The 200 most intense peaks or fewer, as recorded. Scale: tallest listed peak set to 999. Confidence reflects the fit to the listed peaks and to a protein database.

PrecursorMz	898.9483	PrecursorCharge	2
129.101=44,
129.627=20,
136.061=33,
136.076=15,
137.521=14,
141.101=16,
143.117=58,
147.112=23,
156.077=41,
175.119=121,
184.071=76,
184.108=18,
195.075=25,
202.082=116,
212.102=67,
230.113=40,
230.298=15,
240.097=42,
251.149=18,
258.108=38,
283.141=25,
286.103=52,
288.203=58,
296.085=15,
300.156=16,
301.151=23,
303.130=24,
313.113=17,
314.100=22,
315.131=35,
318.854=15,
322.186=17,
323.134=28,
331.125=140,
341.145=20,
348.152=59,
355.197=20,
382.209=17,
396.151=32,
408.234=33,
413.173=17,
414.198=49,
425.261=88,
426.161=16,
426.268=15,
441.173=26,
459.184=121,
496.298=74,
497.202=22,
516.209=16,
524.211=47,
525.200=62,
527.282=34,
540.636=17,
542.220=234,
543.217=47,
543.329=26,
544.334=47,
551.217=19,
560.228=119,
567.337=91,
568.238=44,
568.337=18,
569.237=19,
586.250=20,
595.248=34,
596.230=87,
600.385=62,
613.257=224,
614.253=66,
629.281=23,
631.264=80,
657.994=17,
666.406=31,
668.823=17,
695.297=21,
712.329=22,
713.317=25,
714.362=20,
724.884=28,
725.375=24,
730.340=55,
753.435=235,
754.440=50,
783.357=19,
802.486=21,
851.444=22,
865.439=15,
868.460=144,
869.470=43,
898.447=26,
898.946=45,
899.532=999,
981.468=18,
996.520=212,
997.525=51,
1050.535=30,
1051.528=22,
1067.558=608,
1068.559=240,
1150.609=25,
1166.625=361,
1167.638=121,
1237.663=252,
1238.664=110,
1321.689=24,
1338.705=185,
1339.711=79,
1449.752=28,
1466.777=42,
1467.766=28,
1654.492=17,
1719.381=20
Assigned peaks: y10 1067.558 | y11 1166.625 | y12 1237.663 | y10+i 1068.559 | y7 753.435 | b5-H2O 542.220 | b6-H2O 613.257 | y9 996.520 | y13 1338.705 | y8 868.460 | b3 331.125 | y1 175.119 | y11+i 1167.638 | b4 459.184 | b5 560.228 | b2 202.082 | y12+i 1238.664 | y5 567.337 | y3 425.261 | b6 631.264 | y13+i 1339.711 | b2-H2O 184.071 | y4 496.298 | internal-QT-H2O 212.102 | y2 288.203 | b7 730.340 | y9+i 997.525 | y7+i 754.440 | internal-VAQD 414.198 | parent(2+) 898.946 | y8+i 869.470 | y14 1466.777 | internal-EQ-H2O 240.097 | internal-QT 230.113 | internal-EQ 258.108 | internal-GEQ 315.131 | y3-NH3 408.234 | y6 666.406 | y10-NH3 1050.535 | y14-NH3 1449.752 | y14-H2O(2+) 724.884 | b4-H2O 441.173 | internal-QTA-H2O 283.141 | y13-NH3 1321.689 | a3 303.130 | y14-NH3(2+) 725.375 | internal-QTA 301.151 | b7-H2O 712.329 | b8-H2O 783.357 | internal-HL 251.149 | y5+i 568.337 | b3-H2O 313.113 | internal-AHL 322.186 | y3+i 426.268
Candidate: (+57.02)-SGEQTAVAQDSVAAHLR (leaning)
Observed mass: 1795.882 Da

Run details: Source species: Escherichia coli. Digestion was done with trypsin. The peptide ions were fragmented by HCD; the mass spectrometer was Q Exactive.